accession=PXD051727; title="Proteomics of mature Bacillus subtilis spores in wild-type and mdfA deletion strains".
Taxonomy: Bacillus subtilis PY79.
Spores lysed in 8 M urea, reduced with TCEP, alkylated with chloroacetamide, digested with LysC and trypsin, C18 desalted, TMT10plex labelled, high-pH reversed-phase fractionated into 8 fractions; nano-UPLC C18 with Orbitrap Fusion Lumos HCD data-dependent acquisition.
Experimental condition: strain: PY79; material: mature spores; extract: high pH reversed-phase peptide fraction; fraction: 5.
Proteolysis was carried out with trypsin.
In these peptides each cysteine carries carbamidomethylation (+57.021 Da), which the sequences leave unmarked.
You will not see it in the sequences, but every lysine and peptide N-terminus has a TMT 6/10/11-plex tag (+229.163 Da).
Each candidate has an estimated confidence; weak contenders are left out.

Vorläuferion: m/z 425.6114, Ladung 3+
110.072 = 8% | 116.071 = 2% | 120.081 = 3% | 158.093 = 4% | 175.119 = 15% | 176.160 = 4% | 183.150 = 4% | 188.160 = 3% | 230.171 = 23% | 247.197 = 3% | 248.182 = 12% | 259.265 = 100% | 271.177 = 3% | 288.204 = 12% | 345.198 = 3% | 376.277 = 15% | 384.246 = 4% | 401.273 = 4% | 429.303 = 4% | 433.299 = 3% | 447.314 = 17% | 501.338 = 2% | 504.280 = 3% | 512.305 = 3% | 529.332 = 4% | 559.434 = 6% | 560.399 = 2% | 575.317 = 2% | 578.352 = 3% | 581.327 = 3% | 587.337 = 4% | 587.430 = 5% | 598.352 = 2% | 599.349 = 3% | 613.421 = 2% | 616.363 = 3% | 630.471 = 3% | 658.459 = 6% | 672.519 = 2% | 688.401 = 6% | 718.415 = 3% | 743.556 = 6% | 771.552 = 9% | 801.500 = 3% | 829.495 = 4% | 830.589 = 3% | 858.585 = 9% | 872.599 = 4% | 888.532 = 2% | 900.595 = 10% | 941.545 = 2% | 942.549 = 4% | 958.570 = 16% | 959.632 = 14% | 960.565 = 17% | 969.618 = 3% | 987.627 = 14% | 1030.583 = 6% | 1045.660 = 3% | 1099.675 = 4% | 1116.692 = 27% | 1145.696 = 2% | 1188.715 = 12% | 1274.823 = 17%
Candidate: KIAESIR
Match probability: 55%
Other possibilities: KAISEIR 45%
Another sequence also explains some of the peaks.
Measured neutral mass: 1273.812 Da
Peak identities (best match):
110.072 = 8% n/a | 116.071 = 2% n/a | 120.081 = 3% n/a | 158.093 = 4% y1-NH3 | 175.119 = 15% y1 | 176.160 = 4% n/a | 183.150 = 4% n/a | 188.160 = 3% n/a | 230.171 = 23% whole tag | 247.197 = 3% n/a | 248.182 = 12% n/a | 259.265 = 100% n/a | 271.177 = 3% y2-NH3 | 288.204 = 12% y2 | 345.198 = 3% n/a | 376.277 = 15% n/a | 384.246 = 4% n/a | 401.273 = 4% n/a | 429.303 = 4% n/a | 433.299 = 3% n/a | 447.314 = 17% n/a | 501.338 = 2% n/a | 504.280 = 3% y4 | 512.305 = 3% n/a | 529.332 = 4% n/a | 559.434 = 6% a1 | 560.399 = 2% n/a | 575.317 = 2% y5 | 578.352 = 3% n/a | 581.327 = 3% n/a | 587.337 = 4% n/a | 587.430 = 5% b1 | 598.352 = 2% n/a | 599.349 = 3% n/a | 613.421 = 2% n/a | 616.363 = 3% n/a | 630.471 = 3% n/a | 658.459 = 6% n/a | 672.519 = 2% a2 | 688.401 = 6% y6 | 718.415 = 3% n/a | 743.556 = 6% a3 | 771.552 = 9% b3 | 801.500 = 3% n/a | 829.495 = 4% n/a | 830.589 = 3% n/a | 858.585 = 9% n/a | 872.599 = 4% a4 | 888.532 = 2% n/a | 900.595 = 10% b4 | 941.545 = 2% n/a | 942.549 = 4% n/a | 958.570 = 16% n/a | 959.632 = 14% a5 | 960.565 = 17% n/a | 969.618 = 3% b5-H2O | 987.627 = 14% b5 | 1030.583 = 6% n/a | 1045.660 = 3% n/a | 1099.675 = 4% n/a | 1116.692 = 27% n/a | 1145.696 = 2% n/a | 1188.715 = 12% n/a | 1274.823 = 17% parent